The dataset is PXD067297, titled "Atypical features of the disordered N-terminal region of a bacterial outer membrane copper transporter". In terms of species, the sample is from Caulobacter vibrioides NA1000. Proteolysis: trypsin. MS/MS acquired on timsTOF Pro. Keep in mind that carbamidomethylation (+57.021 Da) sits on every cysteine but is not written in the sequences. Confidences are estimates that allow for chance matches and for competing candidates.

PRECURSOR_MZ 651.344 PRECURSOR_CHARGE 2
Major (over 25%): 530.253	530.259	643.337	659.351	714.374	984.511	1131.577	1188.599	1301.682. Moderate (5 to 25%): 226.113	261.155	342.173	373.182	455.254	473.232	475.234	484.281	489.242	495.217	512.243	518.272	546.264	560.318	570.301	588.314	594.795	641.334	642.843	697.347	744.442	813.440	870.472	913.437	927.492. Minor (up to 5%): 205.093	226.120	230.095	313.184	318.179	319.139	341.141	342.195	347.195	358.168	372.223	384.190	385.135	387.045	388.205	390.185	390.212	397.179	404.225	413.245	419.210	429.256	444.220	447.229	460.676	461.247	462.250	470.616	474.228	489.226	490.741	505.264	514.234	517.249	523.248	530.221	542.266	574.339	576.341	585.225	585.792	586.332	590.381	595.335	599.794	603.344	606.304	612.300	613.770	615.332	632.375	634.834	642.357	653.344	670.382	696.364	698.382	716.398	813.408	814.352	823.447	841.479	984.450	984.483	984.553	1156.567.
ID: LGFGGGVALGPDNK (confident, 99%)
Molecular formula: C58H92N16O18; Theoretical neutral mass: 1300.6776 Da; Explained intensity: 65%; Backbone bonds with an ion: 11 of 13; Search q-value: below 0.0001; Measured neutral mass: 1300.673 Da
Annotation:
261.16,y(2)
473.23,y(4)
530.26,y(5)
643.34,y(6)
714.37,y(7)
813.44,y(8)
870.47,y(9)
927.49,y(10)
984.51,y(11)
1131.58,y(12)
1188.60,y(13)
594.80,y(13)^2+
318.18,b(3)
489.24,b(6)
588.31,b(7)
659.35,b(8)
358.17,y(3)-H2O
512.24,y(5)-H2O
696.36,y(7)-H2O
697.35,y(7)-NH3
585.79,y(13)-H2O^2+
570.30,b(7)-H2O
641.33,b(8)-H2O
461.25,a(6)
560.32,a(7)
642.84,precursor-NH3^2+
1301.68,precursor
319.14,int GFGG